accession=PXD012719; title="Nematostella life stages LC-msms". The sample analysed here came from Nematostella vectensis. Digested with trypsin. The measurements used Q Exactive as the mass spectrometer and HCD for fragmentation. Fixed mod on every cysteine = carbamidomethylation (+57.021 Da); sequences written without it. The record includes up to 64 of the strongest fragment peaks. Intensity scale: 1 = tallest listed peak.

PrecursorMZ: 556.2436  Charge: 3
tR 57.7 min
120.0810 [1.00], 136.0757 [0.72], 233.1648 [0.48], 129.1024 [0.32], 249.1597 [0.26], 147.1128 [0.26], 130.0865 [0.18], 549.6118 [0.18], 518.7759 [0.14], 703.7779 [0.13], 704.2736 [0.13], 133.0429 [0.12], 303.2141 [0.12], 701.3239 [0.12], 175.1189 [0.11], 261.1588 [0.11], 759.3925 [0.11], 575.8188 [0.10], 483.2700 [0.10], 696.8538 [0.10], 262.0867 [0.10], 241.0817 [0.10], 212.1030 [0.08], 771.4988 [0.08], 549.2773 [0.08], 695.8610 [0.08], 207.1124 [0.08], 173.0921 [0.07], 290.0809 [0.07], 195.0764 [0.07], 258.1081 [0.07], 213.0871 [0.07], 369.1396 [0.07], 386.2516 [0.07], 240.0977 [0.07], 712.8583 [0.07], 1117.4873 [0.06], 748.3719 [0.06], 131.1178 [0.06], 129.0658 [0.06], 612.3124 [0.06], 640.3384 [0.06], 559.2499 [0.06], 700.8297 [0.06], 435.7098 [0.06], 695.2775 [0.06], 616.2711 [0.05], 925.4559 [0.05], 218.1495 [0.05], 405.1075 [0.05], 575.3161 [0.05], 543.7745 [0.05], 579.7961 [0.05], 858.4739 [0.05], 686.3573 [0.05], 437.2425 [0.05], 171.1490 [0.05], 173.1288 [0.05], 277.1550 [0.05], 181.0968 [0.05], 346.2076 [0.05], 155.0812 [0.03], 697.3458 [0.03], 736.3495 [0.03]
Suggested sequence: FLCEDDQFEHQAK
Confidence in the match: very high, 99%
PTMs: only the fixed ones
Formula: C72H103N19O25S
Calculated monoisotopic mass: 1665.7093 Da
Backbone bonds with an ion: 7 of 12
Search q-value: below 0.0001
From protein: Zinc finger protein 330 (NEMVEDRAFT_v1g53521, A7SH11)
Species: Nematostella vectensis
Neutral mass: 1665.709 Da
Fragment annotation: 120.0810 = imm. F, 129.1024 = y1-H2O, 130.0865 = y1-NH3, 133.0429 = imm. C(cam), 147.1128 = y1, 218.1495 = y2, 233.1648 = a2, 261.1588 = b2, 346.2076 = y3, 405.1075 = internal-CED, 435.7098 = y7-NH3++, 483.2700 = y4, 559.2499 = y9++, 612.3124 = y5, 695.2775 = y11-NH3++, 703.7779 = y11++, 704.2736 = y11++ isotope, 1117.4873 = y9